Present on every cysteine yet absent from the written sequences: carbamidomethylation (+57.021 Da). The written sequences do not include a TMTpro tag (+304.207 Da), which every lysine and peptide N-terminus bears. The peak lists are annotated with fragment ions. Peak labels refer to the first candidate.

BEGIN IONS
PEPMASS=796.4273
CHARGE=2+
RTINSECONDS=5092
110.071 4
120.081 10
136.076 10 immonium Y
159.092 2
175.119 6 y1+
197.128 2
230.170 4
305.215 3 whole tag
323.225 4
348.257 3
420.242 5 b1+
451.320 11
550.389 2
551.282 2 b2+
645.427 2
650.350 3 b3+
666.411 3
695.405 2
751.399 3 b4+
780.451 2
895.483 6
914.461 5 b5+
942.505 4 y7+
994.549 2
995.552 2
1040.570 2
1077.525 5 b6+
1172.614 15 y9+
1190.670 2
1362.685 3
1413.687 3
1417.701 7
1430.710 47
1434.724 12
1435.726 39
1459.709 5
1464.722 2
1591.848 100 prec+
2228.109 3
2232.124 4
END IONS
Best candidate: DMVTYYLNLR - 99%
Modified residues: only the fixed ones
Theoretical neutral mass: 1590.8401 Da
Mass error: -0.0 ppm
Share of listed intensity explained: 45%
Bonds covered: 7 of 9
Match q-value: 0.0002
Neutral mass: 1590.840 Da
Residues whose order the peaks leave open: L7-L9

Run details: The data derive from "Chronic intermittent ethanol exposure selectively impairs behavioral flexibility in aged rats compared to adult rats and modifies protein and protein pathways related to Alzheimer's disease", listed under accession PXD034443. Organism: Rattus norvegicus. Experimental condition: material: hippocampus; time: young adult (8 weeks old at start); tmt mix: ethanol gavage and water gavage rats; fraction: 13. The sample was digested using trypsin. The experiment used Q Exactive HF as its mass spectrometer.